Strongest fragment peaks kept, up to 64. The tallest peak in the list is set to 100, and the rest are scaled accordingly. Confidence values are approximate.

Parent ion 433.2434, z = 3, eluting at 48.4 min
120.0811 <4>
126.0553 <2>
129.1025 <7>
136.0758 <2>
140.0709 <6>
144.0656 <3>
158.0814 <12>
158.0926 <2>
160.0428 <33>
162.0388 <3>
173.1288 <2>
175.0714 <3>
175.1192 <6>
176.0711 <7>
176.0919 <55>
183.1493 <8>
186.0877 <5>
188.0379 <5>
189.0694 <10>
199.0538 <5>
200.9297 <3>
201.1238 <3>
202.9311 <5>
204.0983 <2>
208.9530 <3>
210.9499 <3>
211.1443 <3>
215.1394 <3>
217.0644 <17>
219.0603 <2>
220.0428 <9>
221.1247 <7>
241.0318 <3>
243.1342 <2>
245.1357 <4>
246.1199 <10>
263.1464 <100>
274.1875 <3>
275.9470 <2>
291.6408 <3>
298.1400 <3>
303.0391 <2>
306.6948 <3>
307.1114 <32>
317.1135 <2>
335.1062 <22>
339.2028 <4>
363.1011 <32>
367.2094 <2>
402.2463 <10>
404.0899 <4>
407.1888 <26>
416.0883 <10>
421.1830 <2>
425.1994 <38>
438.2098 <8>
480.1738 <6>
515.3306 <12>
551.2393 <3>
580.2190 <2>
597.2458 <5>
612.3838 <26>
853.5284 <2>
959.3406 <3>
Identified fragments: y1 +R (175.1192); y2 +V (274.1875); y3 +Q (402.2463); y4 +L (515.3306); y5 +P (612.3838); y5++ (306.6948); y8 +AGL (853.5284); y1-NH3 (158.0926); b3-H2O (298.1400); a2 (175.0714)
Proposed peptide: DSLEAGLPLQVR
Conf.: 0.90
Modifications: none
Calculated mass: 1296.7038 Da
Explained intensity: 11%
From protein: Chromogranin-A (CHGA, P10645)
Organism: Homo sapiens
Measured neutral mass: 1296.708 Da
Termini: one end was not made by the enzyme
Residues the ladder does not order: D1-E4, A5-L7

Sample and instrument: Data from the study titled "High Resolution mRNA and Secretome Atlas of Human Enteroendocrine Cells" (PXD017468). Organism: Homo sapiens. Sample details: material: organoid conditioned medium; treatment: forskolin; dose: 10 µM; time: 24 h secretion after 5 days differentiation; extract: 10 kDa filtrate, endogenous peptides. Digestion of the proteins employed trypsin. How were the spectra acquired? On Q Exactive HF, using HCD.